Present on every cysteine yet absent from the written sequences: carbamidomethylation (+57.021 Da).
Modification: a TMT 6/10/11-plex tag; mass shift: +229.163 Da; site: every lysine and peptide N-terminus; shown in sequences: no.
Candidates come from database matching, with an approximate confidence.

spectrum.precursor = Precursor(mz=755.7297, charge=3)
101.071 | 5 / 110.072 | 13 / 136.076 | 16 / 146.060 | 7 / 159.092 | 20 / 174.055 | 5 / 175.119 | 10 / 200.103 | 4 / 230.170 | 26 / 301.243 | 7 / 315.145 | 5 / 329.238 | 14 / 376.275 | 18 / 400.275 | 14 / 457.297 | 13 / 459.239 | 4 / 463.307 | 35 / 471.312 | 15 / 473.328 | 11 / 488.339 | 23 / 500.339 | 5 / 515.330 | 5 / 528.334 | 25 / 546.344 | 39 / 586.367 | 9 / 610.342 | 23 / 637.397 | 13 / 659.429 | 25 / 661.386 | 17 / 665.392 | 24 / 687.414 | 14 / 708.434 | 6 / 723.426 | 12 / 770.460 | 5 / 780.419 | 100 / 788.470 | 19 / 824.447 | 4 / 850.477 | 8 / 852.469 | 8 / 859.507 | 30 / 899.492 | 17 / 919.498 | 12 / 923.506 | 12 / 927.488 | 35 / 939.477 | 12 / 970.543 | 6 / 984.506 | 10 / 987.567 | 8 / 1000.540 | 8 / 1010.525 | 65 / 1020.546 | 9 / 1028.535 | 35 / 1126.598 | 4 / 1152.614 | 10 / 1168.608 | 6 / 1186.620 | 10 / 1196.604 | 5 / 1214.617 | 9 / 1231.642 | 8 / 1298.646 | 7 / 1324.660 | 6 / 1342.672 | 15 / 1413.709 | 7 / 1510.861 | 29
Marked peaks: 101.071 = imm. Q | 110.072 = imm. H | 159.092 = imm. W | 200.103 = internal QA | 230.170 = tag ion | 301.243 = a1 | 315.145 = internal WQ | 329.238 = b1 | 376.275 = y1 | 457.297 = b2 | 463.307 = y2 | 500.339 = a3 | 528.334 = b3 | 546.344 = y3-CH4SO | 610.342 = y3 | 637.397 = a4 | 659.429 = y4-CH4SO | 665.392 = b4 | 723.426 = y4 | 780.419 = b5 | 788.470 = y5-CH4SO | 852.469 = y5 | 859.507 = y6-CH4SO | 899.492 = a6 | 923.506 = y6 | 927.488 = b6 | 987.567 = y7-CH4SO | 1000.540 = a7 | 1010.525 = b7-H2O | 1028.535 = b7 | 1186.620 = a8 | 1196.604 = b8-H2O | 1214.617 = b8 | 1324.660 = b9-H2O | 1342.672 = b9 | 1413.709 = b10
Sequence: VQAHDFTWQAEIM[Oxidation]SK
Estimated probability: 99%
Modified residues: oxidation on M13; Elemental formula: C96[13C]8H159N23[15N]2O29S; Calculated mass: 2264.1665 Da; Precursor error: +0.3 ppm; Intensity explained: 71%; Cleavages seen: 14 of 14; Precursor neutral mass: 2264.167 Da

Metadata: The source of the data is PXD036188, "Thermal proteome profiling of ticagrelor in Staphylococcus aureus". The sample derives from Staphylococcus aureus. Conditions of this sample: tmt mix: ticagrelor doses and temperatures (2D thermal proteome profiling). The proteins had been digested by trypsin. The spectra were recorded on Q Exactive.